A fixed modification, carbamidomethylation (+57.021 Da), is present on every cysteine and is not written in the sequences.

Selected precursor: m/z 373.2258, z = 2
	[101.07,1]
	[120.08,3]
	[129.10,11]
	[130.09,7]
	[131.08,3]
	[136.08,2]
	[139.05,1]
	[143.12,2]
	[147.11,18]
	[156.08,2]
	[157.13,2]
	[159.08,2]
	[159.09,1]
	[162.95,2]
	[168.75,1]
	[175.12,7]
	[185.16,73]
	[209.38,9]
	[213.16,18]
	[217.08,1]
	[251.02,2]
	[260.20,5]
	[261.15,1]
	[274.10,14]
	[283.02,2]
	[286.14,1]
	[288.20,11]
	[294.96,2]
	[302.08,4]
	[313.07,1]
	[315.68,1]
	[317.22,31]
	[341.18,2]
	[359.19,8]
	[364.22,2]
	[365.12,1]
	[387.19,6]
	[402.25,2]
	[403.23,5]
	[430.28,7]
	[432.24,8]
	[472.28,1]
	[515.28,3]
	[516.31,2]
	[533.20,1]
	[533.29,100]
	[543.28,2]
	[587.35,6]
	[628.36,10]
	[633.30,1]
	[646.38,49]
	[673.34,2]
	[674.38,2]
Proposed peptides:
#1 VLTDGLK (confident, 99%)
Monoisotopic mass: 744.4382 Da
Precursor mass error: -1.5 ppm
Intensity explained: 77%
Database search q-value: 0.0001
What each peak is: 129.10 (y1-H2O); 130.09 (y1-NH3); 147.11 (y1); 185.16 (a2); 213.16 (b2); 217.08 (internal-TD); 260.20 (y2); 274.10 (internal-TDG); 286.14 (internal-DGL); 317.22 (y3); 364.22 (precursor-H2O 2+); 387.19 (internal-LTDG); 432.24 (y4); 515.28 (y5-H2O); 533.29 (y5); 628.36 (y6-H2O); 646.38 (y6)

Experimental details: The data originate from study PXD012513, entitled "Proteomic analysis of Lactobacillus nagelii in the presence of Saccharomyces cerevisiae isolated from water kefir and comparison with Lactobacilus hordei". Conditions of this sample: organism: Liquorilactobacillus hordei; strain: TMW 1.1822; material: whole culture cells; treatment: none (single culture); time: 10 hour; medium: water kefir medium. The digesting enzyme was trypsin. Spectra were acquired by HCD fragmentation; the instrument was Q Exactive HF.